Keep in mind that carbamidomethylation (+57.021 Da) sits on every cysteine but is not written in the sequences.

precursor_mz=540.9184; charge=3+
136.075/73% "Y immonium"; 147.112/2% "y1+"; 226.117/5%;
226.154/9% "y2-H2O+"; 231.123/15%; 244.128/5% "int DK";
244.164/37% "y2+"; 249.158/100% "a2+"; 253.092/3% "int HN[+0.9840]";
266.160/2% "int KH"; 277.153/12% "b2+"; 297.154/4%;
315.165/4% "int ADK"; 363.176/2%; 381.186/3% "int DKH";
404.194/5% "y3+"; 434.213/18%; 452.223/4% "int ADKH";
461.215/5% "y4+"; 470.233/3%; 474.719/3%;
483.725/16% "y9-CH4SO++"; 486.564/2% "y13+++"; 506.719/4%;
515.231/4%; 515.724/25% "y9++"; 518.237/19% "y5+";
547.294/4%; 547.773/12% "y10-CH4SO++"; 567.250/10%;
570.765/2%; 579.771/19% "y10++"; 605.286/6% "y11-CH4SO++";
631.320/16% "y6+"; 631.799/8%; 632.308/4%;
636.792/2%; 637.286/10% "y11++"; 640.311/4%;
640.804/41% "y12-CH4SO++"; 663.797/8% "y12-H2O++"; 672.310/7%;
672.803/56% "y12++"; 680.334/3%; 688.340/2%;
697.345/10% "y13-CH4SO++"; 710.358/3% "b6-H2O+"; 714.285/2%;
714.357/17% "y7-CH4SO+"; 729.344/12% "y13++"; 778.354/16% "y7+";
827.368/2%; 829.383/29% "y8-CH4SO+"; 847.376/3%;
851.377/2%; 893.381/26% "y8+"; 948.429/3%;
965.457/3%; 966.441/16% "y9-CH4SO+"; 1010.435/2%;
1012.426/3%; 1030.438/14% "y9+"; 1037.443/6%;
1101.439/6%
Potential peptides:
1. YIADKHN[+0.9840]M[+15.9949]LGGCPK (99%)
PTMs: deamidation on N7 and oxidation on M8 | Protein: Glutathione S-transferase class-mu 26 kDa isozyme (P08515) | Residues: 74-87 | Protein's organism: Schistosoma japonicum | Measured neutral mass: 1619.733 Da | Residues the ladder does not order: none

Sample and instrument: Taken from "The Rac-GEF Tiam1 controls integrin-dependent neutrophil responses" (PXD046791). The sample was taken from Mus musculus. The protein sample was treated with trypsin for digestion. The instrument in this experiment was Orbitrap Fusion Lumos; ions were fragmented by HCD.